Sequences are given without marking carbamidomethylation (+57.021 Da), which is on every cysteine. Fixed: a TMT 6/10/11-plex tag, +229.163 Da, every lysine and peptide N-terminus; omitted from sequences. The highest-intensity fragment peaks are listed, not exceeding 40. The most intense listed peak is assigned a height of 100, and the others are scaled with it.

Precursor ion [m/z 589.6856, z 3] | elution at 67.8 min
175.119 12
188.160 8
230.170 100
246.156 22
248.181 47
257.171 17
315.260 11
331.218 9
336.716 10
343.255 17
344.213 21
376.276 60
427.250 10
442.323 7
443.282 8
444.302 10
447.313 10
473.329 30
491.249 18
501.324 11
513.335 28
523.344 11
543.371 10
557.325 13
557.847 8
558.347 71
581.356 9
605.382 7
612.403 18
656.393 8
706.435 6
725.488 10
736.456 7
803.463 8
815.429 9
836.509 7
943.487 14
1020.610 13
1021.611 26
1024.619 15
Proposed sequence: TIGGPCQVIVHK 99%
Modified residues: only the fixed ones | Chemical formula: C73[13C]8H137N19[15N]2O20S | Bonds covered: 10 of 11 | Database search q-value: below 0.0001 | Source protein: Glycerophosphocholine phosphodiesterase GPCPD1 (Gpcpd1, Q8C0L9) | Protein's organism: Mus musculus | Measured neutral mass: 1766.035 Da | Order not fixed by the main ion series: P5-C6
Peaks accounted for: [(230.170, "intact tag"), (257.171, "y2++"), (331.218, "b1"), (376.276, "y1"), (444.302, "b2"), (473.329, "a3"), (501.324, "b3"), (513.335, "y2"), (558.347, "b4"), (612.403, "y3"), (725.488, "y4"), (815.429, "b6"), (943.487, "b7")]

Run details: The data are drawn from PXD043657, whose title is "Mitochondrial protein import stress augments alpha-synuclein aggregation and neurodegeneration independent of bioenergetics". Species: Mus musculus. Sample conditions: material: spinal cord, Triton X-100 insoluble fraction; extract: 0.5% Triton X-100 insoluble fraction. Digest: trypsin. Measured on Orbitrap Fusion Lumos.